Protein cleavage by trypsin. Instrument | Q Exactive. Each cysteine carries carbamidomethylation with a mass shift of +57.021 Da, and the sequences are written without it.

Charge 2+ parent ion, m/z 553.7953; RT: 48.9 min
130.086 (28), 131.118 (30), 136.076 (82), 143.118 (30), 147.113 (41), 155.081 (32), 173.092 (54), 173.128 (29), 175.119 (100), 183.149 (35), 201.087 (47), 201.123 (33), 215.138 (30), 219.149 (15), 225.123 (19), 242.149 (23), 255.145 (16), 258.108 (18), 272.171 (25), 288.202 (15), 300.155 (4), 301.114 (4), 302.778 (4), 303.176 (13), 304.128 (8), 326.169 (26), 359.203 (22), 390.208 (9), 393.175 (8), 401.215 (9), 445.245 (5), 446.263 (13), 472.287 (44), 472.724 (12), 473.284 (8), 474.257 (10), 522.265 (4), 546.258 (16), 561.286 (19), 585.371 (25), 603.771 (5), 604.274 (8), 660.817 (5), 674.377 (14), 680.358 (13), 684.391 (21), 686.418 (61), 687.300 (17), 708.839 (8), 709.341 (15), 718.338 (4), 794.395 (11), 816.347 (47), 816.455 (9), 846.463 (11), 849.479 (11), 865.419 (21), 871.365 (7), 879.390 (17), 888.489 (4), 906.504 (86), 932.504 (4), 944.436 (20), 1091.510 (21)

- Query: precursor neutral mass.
  Multiplying (m/z − 1.00728) by 2 gives a neutral mass of 1105.576 Da.

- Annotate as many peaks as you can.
  175.12 y1, 272.17 y2, 359.20 y3, 472.29 y4, 585.37 y5, 686.42 y6, 849.48 y7, 906.50 y8, 201.09 b2, 258.11 b3, 255.15 y2-17, 888.49 y8-18, 445.25 y8-17^2, 173.09 a2, 173.13 internal-LS-28, 201.12 internal-LS, 215.14 internal-TI, 136.08 Y immonium

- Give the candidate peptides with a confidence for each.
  {"AEGYTILSPR": "99%"}

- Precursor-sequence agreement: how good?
  With a calculated m/z of 553.7957, the error comes to -0.7 ppm.